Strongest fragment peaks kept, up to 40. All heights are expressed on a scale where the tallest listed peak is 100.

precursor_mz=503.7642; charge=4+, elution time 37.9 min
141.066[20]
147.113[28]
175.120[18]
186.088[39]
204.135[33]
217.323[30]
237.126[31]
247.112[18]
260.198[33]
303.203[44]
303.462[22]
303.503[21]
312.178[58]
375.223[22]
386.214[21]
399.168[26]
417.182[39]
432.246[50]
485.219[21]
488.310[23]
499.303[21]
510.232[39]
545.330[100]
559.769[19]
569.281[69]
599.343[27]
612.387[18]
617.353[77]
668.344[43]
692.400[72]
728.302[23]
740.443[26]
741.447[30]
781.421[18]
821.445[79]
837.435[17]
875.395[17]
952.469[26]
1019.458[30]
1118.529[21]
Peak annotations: 175.120 y1 +R, 312.178 y2 +H, 569.281 y5 +AAD, 668.344 y6 +V, 781.421 y7 +L, 1118.529 b11, 559.769 b11²⁺
Assignment: VPQAHAEAQADLLVAADHR (prob. 0.90)
PTMs: none
Calculated mass: 2011.0235 Da
Explained intensity: 18%
Bonds covered: 6 of 18
Observed mass: 2011.028 Da
Stretches of unproven order: V1-D11, A15-D17

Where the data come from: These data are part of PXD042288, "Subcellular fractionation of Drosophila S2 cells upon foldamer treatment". Taxonomy: Drosophila melanogaster. Sample details: material: cultured cells; medium: Schneider's Drosophila medium; time: 48 h. Peptides were produced with trypsin as the protease. Peptides were fragmented with HCD and the spectra were recorded on Q Exactive HF.